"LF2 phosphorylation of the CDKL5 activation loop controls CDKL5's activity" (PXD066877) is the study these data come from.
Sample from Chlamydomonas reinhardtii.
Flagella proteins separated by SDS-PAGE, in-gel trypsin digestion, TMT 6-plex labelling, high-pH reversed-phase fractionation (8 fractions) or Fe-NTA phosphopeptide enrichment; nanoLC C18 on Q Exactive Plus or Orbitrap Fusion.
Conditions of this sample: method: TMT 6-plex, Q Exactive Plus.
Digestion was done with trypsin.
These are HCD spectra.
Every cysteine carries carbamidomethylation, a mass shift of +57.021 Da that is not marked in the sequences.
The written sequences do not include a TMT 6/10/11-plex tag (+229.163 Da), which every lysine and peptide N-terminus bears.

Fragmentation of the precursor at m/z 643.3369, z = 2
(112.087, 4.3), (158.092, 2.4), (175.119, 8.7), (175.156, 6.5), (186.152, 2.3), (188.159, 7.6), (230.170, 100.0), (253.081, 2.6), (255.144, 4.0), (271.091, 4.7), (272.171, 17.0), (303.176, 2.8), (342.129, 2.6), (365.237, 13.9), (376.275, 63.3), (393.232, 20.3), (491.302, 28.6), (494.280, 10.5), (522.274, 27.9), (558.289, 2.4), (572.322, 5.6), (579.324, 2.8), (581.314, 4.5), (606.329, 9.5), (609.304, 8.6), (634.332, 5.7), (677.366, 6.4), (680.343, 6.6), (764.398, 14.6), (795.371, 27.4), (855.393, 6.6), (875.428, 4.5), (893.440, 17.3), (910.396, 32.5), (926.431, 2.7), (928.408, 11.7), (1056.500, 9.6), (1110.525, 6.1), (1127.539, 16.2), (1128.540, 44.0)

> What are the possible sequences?
YESADDK (firm, 99%)

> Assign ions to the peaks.
376.275: y1, 491.302: y2, 606.329: y3, 677.366: y4, 764.398: y5, 893.440: y6, 393.232: b1, 522.274: b2, 609.304: b3, 680.343: b4, 795.371: b5, 910.396: b6, 875.428: y6-H2O, 365.237: a1, 494.280: a2, 581.314: a3, 634.332: p-H2O^2, 230.170: tag ion

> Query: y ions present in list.
y1, y2, y3, y4, y5 and y6.

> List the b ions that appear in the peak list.
b1, b2, b3, b4, b5 and b6.

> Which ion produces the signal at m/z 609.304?
That's b3 at m/z 609.304, in other words the first 3 residues (YES), charge 1+.